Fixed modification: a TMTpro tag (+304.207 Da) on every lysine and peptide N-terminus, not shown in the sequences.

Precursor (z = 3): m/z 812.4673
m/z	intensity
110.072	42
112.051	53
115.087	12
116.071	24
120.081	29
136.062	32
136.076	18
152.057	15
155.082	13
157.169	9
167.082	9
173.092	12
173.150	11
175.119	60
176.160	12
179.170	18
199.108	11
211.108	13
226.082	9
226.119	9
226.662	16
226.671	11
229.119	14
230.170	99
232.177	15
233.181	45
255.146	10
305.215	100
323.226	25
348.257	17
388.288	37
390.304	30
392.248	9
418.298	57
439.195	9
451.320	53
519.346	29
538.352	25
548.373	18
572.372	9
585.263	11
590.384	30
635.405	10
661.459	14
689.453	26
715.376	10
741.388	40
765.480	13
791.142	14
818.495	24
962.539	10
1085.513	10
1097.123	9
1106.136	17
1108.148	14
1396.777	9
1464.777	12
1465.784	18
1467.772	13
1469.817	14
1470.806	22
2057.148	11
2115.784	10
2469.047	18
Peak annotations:
305.215,intact tag
390.304,a1
418.298,b1
451.320,y1
519.346,b2
538.352,y2
572.372,b3-H2O
590.384,b3
661.459,a4
689.453,b4
765.480,y4
791.142,prec-CH4SO+++
818.495,b5
Proposed peptide: LTAVEGSM[+15.9949]KENISK - 99%
Modifications: oxidation on M8
Chemical formula: C87[13C]21H186N20[15N]6O33S
Bond coverage: 8 of 13
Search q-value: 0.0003
From protein: Enhancer of mRNA-decapping protein 4 (EDC4, Q6P2E9)
Position in protein: 1074-1087
Species: Homo sapiens
Measured neutral mass: 2434.380 Da
Order not shown by the fragments: G6-E10, N11-I12

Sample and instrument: The biological source of the sample is Homo sapiens. Sample details: strain: LNCaP; material: nuclear lysate. The proteins were cleaved with trypsin. Instrument: Orbitrap Exploris 480; fragmentation: HCD.